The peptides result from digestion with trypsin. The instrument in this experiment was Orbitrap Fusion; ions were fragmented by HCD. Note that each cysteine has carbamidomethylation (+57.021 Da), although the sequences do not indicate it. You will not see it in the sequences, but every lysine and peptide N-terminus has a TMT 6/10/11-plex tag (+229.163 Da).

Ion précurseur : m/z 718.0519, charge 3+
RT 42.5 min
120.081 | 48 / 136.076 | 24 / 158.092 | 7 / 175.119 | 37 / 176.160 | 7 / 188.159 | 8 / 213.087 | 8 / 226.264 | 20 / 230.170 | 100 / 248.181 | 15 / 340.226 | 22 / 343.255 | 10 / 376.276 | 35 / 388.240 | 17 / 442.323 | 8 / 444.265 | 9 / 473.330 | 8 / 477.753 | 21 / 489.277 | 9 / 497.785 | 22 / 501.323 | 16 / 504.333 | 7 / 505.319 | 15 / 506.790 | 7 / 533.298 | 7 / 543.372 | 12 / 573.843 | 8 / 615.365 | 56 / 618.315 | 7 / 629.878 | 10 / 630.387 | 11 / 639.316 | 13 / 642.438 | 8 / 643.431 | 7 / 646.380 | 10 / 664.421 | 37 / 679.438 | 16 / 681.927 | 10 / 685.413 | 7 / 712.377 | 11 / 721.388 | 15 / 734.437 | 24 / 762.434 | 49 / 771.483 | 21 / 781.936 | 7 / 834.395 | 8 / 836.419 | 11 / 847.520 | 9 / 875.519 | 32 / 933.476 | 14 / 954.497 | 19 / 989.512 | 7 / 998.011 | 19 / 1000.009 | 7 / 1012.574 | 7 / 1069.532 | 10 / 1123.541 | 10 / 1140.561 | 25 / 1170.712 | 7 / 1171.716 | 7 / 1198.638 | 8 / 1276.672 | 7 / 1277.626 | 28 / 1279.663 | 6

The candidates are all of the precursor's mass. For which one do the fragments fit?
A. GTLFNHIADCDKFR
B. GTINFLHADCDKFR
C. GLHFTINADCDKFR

Answer: B

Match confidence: 0.99
Identified fragments: 230.170 intact tag, 615.365 b4, 762.434 b5, 120.081 immonium F, 175.119 y1, 875.519 b6, 1277.626 y8, 1140.561 y7, 734.437 a5, 497.785 b7-H2O++, 340.226 y3++, 477.753 y5++, 954.497 y5, 388.240 b2, 501.323 b3, 679.438 y3, 933.476 y13++, 639.316 y8++, 712.377 precursor-NH3+++, 1069.532 y6, 1123.541 y7-NH3, 847.520 a6, 1198.638 b9, 473.330 a3, 1012.574 b7, 158.092 y1-NH3, 989.512 b13++, 533.298 b8-H2O++, 506.790 b7++